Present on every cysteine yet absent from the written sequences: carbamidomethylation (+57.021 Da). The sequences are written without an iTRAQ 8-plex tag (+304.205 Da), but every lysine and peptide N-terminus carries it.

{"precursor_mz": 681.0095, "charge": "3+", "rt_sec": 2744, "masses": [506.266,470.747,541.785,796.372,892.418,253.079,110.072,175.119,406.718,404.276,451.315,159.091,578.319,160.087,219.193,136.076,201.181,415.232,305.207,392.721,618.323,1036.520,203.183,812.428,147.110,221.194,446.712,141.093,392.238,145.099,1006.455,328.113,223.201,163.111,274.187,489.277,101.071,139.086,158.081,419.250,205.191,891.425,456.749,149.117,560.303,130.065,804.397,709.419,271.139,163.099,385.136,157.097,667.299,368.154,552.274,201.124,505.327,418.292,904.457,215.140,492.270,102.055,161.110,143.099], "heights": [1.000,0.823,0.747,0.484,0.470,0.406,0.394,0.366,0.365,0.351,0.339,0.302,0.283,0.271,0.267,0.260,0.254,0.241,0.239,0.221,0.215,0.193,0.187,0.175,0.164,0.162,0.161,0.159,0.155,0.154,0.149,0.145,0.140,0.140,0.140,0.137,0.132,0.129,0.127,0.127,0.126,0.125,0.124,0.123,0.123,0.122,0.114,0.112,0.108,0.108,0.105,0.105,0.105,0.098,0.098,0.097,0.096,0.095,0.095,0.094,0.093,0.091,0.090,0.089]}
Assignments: 101.071 is immonium Q, 102.055 is immonium E, 175.119 is y1, 404.276 is b1, 446.712 is y7++, 505.327 is b2, 552.274 is y4, 667.299 is y5, 709.419 is b4, 892.418 is y7, 1036.520 is b7
Top candidate: VTFGPDDLPQDETFR
Confidence: 90%
Modified residues: only the fixed ones
Precursor mass error: -2.0 ppm
Matched intensity: 16%
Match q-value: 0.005
Precursor neutral mass: 2040.007 Da
Order taken from the database: F3-G4, P5-D7, P9-Q10, E12-F14

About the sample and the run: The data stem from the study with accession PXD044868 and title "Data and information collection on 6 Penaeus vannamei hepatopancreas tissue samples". The sample analysed here came from Penaeus vannamei. The sample: material: hepatopancreas; treatment: white spot syndrome virus infection; time: 12 h post infection. The proteins were cleaved with trypsin. Spectra were acquired on Q Exactive HF.